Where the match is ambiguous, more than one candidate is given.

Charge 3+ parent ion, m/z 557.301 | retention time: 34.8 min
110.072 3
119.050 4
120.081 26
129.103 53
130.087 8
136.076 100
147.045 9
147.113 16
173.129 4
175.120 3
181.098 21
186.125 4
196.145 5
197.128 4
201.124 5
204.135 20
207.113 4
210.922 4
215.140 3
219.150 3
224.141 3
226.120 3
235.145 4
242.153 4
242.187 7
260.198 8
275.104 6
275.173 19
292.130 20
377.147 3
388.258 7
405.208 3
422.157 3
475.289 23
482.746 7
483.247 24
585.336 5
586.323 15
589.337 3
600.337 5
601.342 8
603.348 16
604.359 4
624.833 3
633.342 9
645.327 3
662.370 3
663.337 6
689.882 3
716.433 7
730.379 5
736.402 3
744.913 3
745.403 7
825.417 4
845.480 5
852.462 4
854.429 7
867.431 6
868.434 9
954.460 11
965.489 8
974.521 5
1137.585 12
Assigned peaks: y1-18 = 129.103 | y1-17 = 130.087 | Imm-Y = 136.076 | y1 = 147.113 | int SL-28 = 173.129 | y2-18 = 186.125 | int SL = 201.124 | y2 = 204.135 | int QI = 242.153 | int IK = 242.187 | b2-17 = 275.104 | y3 = 275.173 | b2 = 292.130 | y4 = 388.258 | int YEE = 422.157 | y5 = 475.289 | y6-18 = 585.336 | y6-17 = 586.323 | y6 = 603.348 | y11-17^2 = 624.833 | y11^2 = 633.342 | y12^2 = 689.882 | y7 = 716.433 | y13-18^2 = 744.913 | y13-17^2 = 745.403 | b6 = 825.417 | y8 = 845.480 | b7 = 954.460 | y9 = 974.521 | y10 = 1137.585
Matches:
  YQIKYEELQSLAGK (almost certain)
Chemical formula: C76H120N18O24 | Explained intensity: 65% | Bonds covered: 12 of 13 | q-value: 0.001 | Measured neutral mass: 1668.881 Da | Peptide ends: one end was not made by the enzyme | Order not shown by the fragments: Y1-Q2

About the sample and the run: Source organism: Homo sapiens. The proteins were cleaved with trypsin. Instrument = Orbitrap Fusion Lumos; fragmentation = HCD.